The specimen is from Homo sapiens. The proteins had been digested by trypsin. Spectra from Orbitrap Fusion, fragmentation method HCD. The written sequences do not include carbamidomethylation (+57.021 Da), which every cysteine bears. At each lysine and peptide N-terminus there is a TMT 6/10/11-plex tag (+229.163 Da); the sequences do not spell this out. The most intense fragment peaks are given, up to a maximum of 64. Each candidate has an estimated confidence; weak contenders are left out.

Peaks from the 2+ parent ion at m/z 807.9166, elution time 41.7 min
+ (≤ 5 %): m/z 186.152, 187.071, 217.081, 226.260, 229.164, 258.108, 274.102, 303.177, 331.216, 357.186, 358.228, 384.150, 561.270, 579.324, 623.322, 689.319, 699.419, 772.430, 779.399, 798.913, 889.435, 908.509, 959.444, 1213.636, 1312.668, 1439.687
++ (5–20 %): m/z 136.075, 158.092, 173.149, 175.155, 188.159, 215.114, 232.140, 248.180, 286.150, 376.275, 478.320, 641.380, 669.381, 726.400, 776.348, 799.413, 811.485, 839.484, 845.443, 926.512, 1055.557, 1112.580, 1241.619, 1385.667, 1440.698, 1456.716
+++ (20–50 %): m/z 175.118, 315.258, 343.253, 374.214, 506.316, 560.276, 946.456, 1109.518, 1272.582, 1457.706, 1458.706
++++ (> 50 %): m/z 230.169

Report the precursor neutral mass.
Neutral mass: 1613.819 Da; formula: (m/z − 1.00728) × 2.

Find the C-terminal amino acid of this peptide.
Arginine, i.e. R.

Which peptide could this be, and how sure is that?
LYYGLSEGEAAGR
Assignment confidence: 99%

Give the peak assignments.
230.169 = tag ion; 343.253 = b1; 1272.582 = y12; 315.258 = a1; 175.118 = y1; 506.316 = b2; 1109.518 = y11; 946.456 = y10; 374.214 = y4; 560.276 = y6; 726.400 = b4; 839.484 = b5; 158.092 = y1-17; 136.075 = immonium Y; 669.381 = b3; 776.348 = y8; 215.114 = y2-17; 1241.619 = b9; 1112.580 = b8; 926.512 = b6; 478.320 = a2; 286.150 = y3-17; 1055.557 = b7; 641.380 = a3; 232.140 = y2; 811.485 = a5; 187.071 = int. EG; 889.435 = y9; 258.108 = int. GEA; 303.177 = y3; 908.509 = b6-18; 274.102 = int. SEG; 1312.668 = b10; 689.319 = y7; 357.186 = y4-17; 217.081 = int. SE; 798.913 = parent-18^2+

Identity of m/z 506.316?
The peak at m/z 506.316 is assigned to b2, which represents the first 2 residues (LY), charge 1+.

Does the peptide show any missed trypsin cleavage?
Zero.

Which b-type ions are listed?
b1, b2, b3, b4, b5, b6, b7, b8, b9 and b10.